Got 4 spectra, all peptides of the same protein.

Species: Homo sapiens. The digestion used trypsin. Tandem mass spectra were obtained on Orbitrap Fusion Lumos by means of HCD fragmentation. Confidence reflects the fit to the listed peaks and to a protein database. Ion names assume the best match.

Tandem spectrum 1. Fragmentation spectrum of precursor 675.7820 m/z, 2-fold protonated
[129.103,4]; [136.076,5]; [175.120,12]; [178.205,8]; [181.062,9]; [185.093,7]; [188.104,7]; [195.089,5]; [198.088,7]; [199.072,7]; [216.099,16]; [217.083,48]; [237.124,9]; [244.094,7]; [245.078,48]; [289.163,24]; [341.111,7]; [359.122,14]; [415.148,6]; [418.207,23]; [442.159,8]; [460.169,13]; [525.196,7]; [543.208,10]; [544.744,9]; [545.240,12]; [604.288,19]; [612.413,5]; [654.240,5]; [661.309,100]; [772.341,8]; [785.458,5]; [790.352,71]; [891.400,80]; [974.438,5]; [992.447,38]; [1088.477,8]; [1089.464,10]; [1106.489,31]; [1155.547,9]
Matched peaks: 661.31 -> y5+ | 891.40 -> y7+ | 790.35 -> y6+ | 217.08 -> a2+ | 245.08 -> b2+ | 992.45 -> y8+ | 1106.49 -> y9+ | 289.16 -> y2+ | 418.21 -> y3+ | 604.29 -> y4+ | 216.10 -> int. NT | 359.12 -> b3+ | 460.17 -> b4+ | 175.12 -> y1+ | 545.24 -> y9-NH3++ | 1089.46 -> y9-NH3+ | 543.21 -> b5-H2O+ | 544.74 -> y9-H2O++ | 442.16 -> b4-H2O+ | 1088.48 -> y9-H2O+ | 772.34 -> y6-H2O+ | 198.09 -> int. NT-H2O | 244.09 -> int. EN | 188.10 -> int. NT-CO | 341.11 -> b3-H2O+ | 974.44 -> y8-H2O+
Likeliest peptide: DENTTEGWENR
Reliability: confident

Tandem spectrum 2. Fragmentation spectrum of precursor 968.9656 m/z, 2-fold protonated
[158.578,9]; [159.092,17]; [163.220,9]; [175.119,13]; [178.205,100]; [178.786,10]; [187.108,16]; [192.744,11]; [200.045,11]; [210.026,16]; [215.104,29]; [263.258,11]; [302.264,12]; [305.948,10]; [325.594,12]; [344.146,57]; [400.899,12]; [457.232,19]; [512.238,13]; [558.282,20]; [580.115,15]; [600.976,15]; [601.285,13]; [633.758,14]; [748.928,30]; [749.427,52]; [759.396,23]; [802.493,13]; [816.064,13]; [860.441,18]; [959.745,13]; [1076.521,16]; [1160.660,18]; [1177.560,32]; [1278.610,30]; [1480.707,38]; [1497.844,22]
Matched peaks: 344.15 -> b3+ | 1480.71 -> y14+ | 1177.56 -> y11+ | 1278.61 -> y12+ | 215.10 -> b2+ | 759.40 -> y7+ | 558.28 -> b5+ | 457.23 -> b4+ | 860.44 -> y8+ | 1076.52 -> y10+ | 187.11 -> a2+ | 512.24 -> int. PVGEE
Likeliest peptide: DVEITTTTSETPVGEETK
Reliability: confident

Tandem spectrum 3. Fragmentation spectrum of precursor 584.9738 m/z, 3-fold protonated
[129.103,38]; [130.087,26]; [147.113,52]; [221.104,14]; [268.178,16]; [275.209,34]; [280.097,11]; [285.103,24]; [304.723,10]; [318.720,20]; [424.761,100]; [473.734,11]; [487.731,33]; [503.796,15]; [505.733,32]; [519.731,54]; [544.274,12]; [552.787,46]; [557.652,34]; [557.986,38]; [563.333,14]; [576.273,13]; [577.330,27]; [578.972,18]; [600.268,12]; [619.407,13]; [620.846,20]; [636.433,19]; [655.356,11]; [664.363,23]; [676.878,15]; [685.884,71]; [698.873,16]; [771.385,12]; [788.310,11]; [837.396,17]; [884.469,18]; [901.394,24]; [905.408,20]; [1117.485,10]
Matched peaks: 424.76 -> b7++ | 147.11 -> y1+ | 129.10 -> y1-H2O+ | 275.21 -> y2+ | 577.33 -> b10++ | 130.09 -> y1-NH3+ | 664.36 -> b12++ | 620.85 -> b11++ | 318.72 -> b5++ | 905.41 -> y8+ | 636.43 -> b5+ | 578.97 -> prec-H2O+++ | 503.80 -> b9++ | 619.41 -> b5-NH3+ | 600.27 -> y5+ | 280.10 -> int. C[Trioxidation]K | 655.36 -> b12-H2O++ | 1117.49 -> y10+
Likeliest peptide: RRPLLPDGTFSSC[Trioxidation]KK
Reliability: probable

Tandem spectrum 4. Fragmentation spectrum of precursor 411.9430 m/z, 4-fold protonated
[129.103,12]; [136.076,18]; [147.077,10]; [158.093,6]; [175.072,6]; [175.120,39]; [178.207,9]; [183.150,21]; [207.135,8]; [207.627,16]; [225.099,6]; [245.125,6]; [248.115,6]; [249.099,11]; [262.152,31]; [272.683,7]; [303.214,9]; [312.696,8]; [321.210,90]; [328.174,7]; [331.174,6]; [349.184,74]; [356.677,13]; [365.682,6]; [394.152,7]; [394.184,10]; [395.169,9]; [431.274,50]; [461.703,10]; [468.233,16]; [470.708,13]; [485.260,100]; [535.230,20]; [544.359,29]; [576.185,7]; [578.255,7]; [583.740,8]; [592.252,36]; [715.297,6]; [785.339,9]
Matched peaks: 349.18 -> y3+ | 175.12 -> y1+ | 592.25 -> b10++ | 262.15 -> y2+ | 535.23 -> b9++ | 470.71 -> b8++ | 147.08 -> a2+ | 461.70 -> b8-H2O++ | 395.17 -> b10+++ | 583.74 -> b10-NH3++ | 245.13 -> y2-NH3+ | 175.07 -> b2+ | 331.17 -> y3-H2O+ | 158.09 -> y1-NH3+ | 715.30 -> b6+
Likeliest peptide: SSSHC[Carbamidomethyl]RPQENISSR
Reliability: confident

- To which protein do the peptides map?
  Histone-lysine N-methyltransferase SETD5 (SETD5, Q9C0A6).

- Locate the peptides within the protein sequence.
  DENTTEGWENR (199-209), DVEITTTTSETPVGEETK (542-559), RRPLLPDGTFSSCKK (768-782), SSSHCRPQENISSR (1152-1165).

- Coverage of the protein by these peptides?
  Of the 1442 residues in the protein, the peptides cover 58, or 4%.